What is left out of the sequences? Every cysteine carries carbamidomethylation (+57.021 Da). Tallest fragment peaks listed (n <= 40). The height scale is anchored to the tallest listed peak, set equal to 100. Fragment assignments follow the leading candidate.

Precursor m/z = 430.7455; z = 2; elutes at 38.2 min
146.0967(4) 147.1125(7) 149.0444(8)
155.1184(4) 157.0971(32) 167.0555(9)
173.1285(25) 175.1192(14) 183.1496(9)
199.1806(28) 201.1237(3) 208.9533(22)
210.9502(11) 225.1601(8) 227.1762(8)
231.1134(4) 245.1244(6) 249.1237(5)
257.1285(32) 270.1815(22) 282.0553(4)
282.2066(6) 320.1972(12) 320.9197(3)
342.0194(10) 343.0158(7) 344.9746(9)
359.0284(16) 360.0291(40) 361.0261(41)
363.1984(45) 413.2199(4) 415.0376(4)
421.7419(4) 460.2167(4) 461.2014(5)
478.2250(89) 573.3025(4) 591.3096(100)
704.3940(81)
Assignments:
ion	m/z
y1	175.1192
y3	363.1984
y4	478.2250
y5	591.3096
y6	704.3940
b2	157.0971
b3	270.1815
y2-NH3	245.1244
y4-H2O	460.2167
y4-NH3	461.2014
y5-H2O	573.3025
p-H2O++	421.7419
internal-LL-CO	199.1806
internal-LL	227.1762
Proposed sequence: GVLLDTSR
Chance of being right: 0.99
Could also be: none in contention
PTMs: none | Error: +0.1 ppm | Explained intensity: 59% | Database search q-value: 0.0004 | From protein: Beta-hexosaminidase subunit alpha (Hexa, P29416) | Residues: 171-178

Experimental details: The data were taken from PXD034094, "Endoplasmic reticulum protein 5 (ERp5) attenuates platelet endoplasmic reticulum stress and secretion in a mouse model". Sample species: Mus musculus. Conditions of this sample: genotype: wild type; material: platelet releasate; treatment: thrombin 0.5 U/ml; time: 5 min; sex: male. The sample was digested using trypsin. Mass spectrometer Q Exactive HF, fragmentation HCD.